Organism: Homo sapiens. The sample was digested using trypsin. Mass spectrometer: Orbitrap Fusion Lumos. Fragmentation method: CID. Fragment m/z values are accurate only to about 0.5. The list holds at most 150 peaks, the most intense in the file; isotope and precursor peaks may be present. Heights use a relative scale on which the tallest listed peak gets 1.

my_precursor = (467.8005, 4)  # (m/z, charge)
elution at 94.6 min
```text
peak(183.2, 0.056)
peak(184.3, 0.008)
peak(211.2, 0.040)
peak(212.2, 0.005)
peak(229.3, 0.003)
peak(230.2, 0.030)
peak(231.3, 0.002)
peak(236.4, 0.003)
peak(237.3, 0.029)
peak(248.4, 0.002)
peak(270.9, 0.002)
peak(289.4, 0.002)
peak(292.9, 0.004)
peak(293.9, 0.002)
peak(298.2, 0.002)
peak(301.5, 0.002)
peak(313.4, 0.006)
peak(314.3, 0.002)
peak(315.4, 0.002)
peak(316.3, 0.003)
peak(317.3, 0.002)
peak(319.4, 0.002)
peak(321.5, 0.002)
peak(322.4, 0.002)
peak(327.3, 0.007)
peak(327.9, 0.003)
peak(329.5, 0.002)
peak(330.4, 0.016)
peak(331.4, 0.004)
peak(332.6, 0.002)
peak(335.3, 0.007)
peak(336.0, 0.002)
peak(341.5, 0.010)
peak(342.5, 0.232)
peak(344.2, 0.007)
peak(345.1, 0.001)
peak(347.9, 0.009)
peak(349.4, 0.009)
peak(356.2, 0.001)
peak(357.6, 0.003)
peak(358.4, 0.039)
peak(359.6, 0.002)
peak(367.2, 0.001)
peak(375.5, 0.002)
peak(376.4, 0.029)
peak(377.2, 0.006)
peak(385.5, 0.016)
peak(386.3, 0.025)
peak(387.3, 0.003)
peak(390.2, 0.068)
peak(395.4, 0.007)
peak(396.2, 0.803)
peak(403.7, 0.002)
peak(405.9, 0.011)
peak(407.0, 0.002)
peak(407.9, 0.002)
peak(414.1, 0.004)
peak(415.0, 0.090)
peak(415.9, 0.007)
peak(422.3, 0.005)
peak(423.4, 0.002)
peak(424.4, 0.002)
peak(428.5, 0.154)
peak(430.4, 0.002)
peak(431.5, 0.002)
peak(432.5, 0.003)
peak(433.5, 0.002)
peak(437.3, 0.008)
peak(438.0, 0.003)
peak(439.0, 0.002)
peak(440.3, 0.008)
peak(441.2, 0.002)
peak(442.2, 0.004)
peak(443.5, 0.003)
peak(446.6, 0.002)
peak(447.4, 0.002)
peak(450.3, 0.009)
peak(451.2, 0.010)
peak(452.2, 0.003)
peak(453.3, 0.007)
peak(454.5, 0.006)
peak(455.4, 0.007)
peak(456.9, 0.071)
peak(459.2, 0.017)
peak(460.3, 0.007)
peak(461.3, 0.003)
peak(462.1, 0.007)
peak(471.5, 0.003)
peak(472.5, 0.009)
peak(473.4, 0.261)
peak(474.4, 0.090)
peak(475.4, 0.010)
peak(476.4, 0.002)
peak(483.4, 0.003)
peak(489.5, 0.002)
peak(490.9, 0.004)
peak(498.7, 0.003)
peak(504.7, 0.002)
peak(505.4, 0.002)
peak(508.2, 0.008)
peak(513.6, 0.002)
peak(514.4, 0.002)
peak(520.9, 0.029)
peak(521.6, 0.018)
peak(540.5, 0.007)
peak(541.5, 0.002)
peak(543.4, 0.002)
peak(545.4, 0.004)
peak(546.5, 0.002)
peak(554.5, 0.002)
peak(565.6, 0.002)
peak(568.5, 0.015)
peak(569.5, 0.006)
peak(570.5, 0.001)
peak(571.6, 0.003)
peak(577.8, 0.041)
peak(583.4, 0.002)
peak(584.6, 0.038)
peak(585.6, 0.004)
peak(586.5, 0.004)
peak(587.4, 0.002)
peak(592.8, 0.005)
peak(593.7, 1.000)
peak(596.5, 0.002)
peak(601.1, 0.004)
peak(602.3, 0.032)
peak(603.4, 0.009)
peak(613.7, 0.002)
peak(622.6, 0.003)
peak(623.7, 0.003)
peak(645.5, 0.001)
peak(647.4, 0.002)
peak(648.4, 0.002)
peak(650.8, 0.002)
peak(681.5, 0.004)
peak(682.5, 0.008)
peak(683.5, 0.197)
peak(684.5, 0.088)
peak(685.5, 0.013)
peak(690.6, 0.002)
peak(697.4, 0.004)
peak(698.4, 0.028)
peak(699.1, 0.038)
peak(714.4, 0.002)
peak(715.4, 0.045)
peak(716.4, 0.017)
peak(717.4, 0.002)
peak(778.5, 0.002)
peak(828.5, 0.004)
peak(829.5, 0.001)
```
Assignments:
y2++ 237.3
y4++ 342.5
y1 376.4
y1 iso1 377.2
b6++ 415.0
y2 473.4
y2 iso1 474.4
y5++ 520.9
b7++ 593.7
b4 602.3
b4 iso1 603.4
y4 683.5
y4 iso1 684.5
b9++ 698.4
b5 715.4
b5 iso1 716.4
Plausible peptides:
- [TMT6plex]-EADGILK[TMT6plex]PLPK[TMT6plex], very high
Formula: C78[13C]12H153N16[15N]3O22 | Monoisotopic mass: 1867.1751 Da | Precursor mass error: -1.2 ppm | Share of listed intensity explained: 53% | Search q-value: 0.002 | Neutral mass: 1867.173 Da | Order not fixed by the main ion series: E1-G4, P8-L9